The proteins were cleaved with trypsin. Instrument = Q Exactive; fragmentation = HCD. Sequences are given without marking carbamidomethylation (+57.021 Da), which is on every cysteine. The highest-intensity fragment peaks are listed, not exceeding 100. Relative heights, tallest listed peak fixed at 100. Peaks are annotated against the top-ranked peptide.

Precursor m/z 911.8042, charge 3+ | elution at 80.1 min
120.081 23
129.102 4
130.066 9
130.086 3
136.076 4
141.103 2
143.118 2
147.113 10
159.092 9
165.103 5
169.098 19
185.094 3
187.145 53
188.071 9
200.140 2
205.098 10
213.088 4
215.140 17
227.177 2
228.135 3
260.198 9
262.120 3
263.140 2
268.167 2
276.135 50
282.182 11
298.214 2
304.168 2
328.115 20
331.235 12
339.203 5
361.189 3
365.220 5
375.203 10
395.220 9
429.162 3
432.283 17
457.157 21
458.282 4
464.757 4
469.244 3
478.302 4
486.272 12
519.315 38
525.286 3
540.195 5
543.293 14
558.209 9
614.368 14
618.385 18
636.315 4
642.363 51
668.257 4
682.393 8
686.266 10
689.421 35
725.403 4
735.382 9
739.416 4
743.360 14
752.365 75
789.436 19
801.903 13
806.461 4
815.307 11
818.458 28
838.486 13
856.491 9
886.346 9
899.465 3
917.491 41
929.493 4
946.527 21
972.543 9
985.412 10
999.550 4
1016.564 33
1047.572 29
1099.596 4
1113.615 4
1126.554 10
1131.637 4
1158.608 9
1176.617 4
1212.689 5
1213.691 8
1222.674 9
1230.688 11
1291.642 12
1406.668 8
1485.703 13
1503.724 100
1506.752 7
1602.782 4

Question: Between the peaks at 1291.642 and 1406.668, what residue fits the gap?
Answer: gap=115.026; residue=aspartate (D); residue mass=115.027

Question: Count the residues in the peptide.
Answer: 26 residues long.

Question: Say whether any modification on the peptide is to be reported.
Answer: Modifications to report: none.

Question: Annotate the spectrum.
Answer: {"y_1": 147.113, "y_2": 260.198, "y_3": 331.235, "y_4": 432.283, "y_5": 519.315, "y_6": 618.385, "y_7": 689.421, "y_8": 818.458, "y_9": 946.527, "y_10": 1047.572, "y_11": 1176.617, "y_12": 1291.642, "y_13": 1406.668, "y_14": 1503.724, "y_14^2": 752.365, "y_15": 1602.782, "y_15^2": 801.903, "b_2": 215.140, "b_9": 856.491, "b_12": 1230.688, "y_1-18": 129.102, "y_1-17": 130.086, "y_9-17": 929.493, "y_9-18^2": 464.757, "y_11-18": 1158.608, "y_14-18": 1485.703, "y_14-18^2": 743.360, "b_4-18": 365.220, "b_5-18": 478.302, "b_7-18": 682.393, "b_8-18": 739.416, "b_9-18": 838.486, "b_11-18": 1113.615, "b_12-18": 1212.689, "a_2": 187.145, "PA-28 internal": 141.103, "PA internal": 169.098, "PD-28 internal": 185.094, "QV-28 internal": 200.140, "GF internal": 205.098, "PD internal": 213.088, "QV internal": 228.135, "GFG internal": 262.120, "FQ internal": 276.135, "IPA internal": 282.182, "FGV internal": 304.168, "PDD internal": 328.115, "PALG internal": 339.203, "GFGV internal": 361.189, "VFQ internal": 375.203, "PDDE internal": 457.157, "PALGF internal": 486.272, "PALGFG internal": 543.293, "PDDET internal": 558.209, "PDDETQ internal": 686.266, "imm(F)": 120.081}

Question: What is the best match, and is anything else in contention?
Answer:
* TIPALGFGVFQVPDDETQEAVSTALK | high

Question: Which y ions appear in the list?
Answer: y1, y2, y3, y4, y5, y6, y7, y8, y9, y10, y11, y12, y13, y14 and y15.

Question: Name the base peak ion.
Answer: The peak at m/z 1503.724 is assigned to y_14, which represents the last 14 residues (PDDETQEAVSTALK), charge 1+.

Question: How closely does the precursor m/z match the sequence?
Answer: The deviation from the calculated m/z of 911.8042 is 0.0 ppm.